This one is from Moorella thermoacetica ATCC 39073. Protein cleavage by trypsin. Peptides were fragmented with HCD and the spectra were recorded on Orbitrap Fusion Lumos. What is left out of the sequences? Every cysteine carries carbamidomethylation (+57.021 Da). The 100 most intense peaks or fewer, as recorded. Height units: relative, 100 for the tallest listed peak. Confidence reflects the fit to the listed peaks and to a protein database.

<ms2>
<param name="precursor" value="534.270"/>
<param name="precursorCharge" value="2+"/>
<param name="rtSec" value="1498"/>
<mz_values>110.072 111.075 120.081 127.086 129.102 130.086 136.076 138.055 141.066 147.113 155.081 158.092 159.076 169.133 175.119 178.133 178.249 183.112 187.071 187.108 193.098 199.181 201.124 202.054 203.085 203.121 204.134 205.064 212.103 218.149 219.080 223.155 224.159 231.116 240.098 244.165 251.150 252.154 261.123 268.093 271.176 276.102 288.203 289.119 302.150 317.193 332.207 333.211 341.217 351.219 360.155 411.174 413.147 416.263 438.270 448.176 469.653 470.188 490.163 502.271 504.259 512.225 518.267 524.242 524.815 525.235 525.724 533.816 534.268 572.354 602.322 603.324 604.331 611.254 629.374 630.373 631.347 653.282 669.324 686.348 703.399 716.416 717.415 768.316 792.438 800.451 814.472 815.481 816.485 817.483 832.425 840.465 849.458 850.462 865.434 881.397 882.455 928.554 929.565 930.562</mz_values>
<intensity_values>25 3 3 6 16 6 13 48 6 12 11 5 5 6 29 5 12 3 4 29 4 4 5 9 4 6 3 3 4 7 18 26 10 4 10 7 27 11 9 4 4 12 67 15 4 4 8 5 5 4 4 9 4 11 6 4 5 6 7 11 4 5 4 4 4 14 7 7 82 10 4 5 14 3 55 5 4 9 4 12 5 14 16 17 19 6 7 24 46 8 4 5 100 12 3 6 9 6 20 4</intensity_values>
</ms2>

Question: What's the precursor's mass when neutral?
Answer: The m/z less the proton mass (1.00728), all multiplied by 2, is 1066.525 Da.

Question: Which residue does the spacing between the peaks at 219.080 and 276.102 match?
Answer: Difference 57.022, in line with glycine (G) (residue mass 57.021).

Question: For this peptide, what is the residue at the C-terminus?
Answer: R (arginine).

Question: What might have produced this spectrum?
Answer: AM[Oxidation]GYGGVAAVR - 99%

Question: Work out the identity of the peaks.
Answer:
- imm(Y), 136.076
- b2-64, 155.081
- y1-17, 158.092
- y1, 175.119
- b3-64, 212.103
- b2, 219.080
- b3, 276.102
- int(VAAV), 341.217
- y4, 416.263
- precursor-64^2+, 502.271
- precursor^2+, 534.268
- y6, 572.354
- y7, 629.374
- y7 isotope, 630.373
- y8, 792.438
- y9-17, 832.425
- y9, 849.458
- y9 isotope, 850.462

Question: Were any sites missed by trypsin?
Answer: No, none.